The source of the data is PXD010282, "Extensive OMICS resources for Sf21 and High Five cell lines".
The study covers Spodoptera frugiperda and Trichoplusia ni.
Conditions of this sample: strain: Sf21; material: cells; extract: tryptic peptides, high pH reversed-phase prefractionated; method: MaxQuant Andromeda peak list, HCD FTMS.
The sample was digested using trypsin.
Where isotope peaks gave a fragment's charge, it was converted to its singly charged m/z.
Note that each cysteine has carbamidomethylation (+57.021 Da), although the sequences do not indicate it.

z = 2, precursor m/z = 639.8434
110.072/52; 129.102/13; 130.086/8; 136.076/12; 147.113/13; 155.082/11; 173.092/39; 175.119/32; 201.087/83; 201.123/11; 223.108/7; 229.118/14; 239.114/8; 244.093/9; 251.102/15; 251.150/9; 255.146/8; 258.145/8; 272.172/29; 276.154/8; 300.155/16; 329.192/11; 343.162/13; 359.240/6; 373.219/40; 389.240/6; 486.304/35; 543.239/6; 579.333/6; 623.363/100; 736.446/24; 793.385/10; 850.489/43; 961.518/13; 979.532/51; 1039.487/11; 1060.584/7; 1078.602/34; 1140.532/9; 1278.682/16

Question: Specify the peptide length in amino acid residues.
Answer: 11 residues.

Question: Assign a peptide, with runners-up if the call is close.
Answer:
* AEVENIHITPR (0.99)

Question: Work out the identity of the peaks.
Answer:
110.07 → Imm-H
173.09 → a2+
175.12 → y1+
201.09 → b2+
201.12 → internal-EV-CO
229.12 → internal-EV
244.09 → internal-EN
251.15 → internal-IH
255.15 → y2-NH3+
272.17 → y2+
300.16 → b3+
343.16 → internal-VEN
373.22 → y3+
486.30 → y4+
543.24 → b5+
623.36 → y5+
736.45 → y6+
793.39 → b7+
850.49 → y7+
961.52 → y8-H2O+
979.53 → y8+
1060.58 → y9-H2O+
1078.60 → y9+
1278.68 → precursor+

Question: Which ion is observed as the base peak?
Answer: m/z 623.363 is labelled y5+, which refers to the last 5 residues (HITPR), charge 1+.

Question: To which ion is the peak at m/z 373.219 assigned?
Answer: m/z 373.219 is due to y3+, that is, the last 3 residues (TPR), charge 1+.

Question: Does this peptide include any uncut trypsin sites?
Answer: No missed cleavages.